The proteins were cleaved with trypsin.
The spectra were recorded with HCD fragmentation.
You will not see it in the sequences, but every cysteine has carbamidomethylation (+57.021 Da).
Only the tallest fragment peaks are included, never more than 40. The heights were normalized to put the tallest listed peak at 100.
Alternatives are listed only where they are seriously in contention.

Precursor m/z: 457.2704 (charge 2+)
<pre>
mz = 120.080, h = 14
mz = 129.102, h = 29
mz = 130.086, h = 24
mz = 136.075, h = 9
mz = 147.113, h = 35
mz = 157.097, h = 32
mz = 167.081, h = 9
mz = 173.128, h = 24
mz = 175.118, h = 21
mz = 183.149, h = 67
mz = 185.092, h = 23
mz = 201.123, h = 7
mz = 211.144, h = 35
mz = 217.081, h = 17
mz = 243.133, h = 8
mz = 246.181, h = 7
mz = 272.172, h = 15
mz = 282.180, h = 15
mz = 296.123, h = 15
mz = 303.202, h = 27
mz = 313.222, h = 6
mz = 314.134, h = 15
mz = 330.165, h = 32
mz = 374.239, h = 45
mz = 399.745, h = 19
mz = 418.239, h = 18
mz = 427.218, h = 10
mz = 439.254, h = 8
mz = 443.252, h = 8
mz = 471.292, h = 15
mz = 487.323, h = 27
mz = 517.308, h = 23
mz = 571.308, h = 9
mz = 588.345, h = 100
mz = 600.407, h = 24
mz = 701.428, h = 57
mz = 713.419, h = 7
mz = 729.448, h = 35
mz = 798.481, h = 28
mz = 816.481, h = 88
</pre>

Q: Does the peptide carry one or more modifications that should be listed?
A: No, none to report.

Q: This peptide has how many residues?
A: The peptide has 9 residues.

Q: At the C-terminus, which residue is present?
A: Lysine, symbol K.

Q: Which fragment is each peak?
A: y1 +K (147.113) | y2 +V (246.181) | y3 +G (303.202) | y4 +A (374.239) | y5 +L (487.323) | y6 +L (600.407) | y7 +E (729.448) | y8 +S (816.481) | b2 +PS (185.092) | b3 +E (314.134) | b4 +L (427.218) | y1-H2O (129.102) | y1-NH3 (130.086) | b2-H2O (167.081) | b3-H2O (296.123) | a2 (157.097) | internal-SE (217.081) | internal-EL (243.133) | internal-SEL (330.165) | internal-SELL (443.252)

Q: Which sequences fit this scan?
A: PSELLAGVK
Confidence: confident

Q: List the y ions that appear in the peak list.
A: y1, y2, y3, y4, y5, y6, y7 and y8.

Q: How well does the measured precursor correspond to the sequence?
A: With a calculated m/z of 457.2713, the error comes to -2.0 ppm.

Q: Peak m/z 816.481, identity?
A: m/z: 816.481 | Ion: y8 | Description: the last 8 residues (SELLAGVK), charge 1+